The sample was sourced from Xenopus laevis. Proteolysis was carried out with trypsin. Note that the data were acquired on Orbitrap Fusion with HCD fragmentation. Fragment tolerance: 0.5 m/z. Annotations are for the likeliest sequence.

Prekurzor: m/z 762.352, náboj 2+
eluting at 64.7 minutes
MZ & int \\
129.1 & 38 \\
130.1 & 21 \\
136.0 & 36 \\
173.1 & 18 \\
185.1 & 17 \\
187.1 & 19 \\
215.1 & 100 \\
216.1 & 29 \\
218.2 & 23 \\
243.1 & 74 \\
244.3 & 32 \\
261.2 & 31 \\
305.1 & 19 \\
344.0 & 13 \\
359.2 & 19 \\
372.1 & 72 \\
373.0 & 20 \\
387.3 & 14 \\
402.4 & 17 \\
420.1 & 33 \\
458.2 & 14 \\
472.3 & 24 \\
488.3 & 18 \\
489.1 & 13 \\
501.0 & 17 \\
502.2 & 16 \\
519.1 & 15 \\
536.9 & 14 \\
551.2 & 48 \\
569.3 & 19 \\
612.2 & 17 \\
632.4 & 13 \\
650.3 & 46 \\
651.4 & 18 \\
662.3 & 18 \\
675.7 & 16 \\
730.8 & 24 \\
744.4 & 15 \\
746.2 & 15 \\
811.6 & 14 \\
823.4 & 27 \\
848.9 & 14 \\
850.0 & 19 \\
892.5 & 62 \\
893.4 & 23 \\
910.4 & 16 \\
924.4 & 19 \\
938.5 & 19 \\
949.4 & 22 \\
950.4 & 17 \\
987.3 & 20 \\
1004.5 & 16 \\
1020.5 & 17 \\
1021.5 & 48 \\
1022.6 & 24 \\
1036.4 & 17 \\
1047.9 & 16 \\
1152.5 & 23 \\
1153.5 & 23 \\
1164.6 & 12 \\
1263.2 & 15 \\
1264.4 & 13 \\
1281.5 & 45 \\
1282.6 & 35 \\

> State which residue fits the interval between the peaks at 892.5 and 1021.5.
Gap of 129.0 observed, consistent with residue mass 129.0 for glutamate (E).

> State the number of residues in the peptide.
The peptide is 13 residues long.

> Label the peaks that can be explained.
218.2,y(2)+
305.1,y(3)+
420.1,y(4)+
551.2,y(5)+
650.3,y(6)+
892.5,y(8)+
1021.5,y(9)+
1152.5,y(10)+
1281.5,y(11)+
243.1,b(2)+
372.1,b(3)+
129.1,y(1)-H2O+
215.1,a(2)+
373.0,b(3)+ isotope
651.4,y(6)+ isotope
893.4,y(8)+ isotope
1022.6,y(9)+ isotope
1282.6,y(11)+ isotope

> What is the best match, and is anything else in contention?
1. LEEMEEIVMDSAK, 0.99

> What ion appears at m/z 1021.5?
The peak at m/z 1021.5 comes from y(9)+, that is, the last 9 residues (EEIVMDSAK), charge 1+.

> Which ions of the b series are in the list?
b2 and b3.

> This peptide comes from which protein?
Nucleolar protein 56 (nop56.L, Q90W60), residues 228 to 240 (shared; other genes: 1).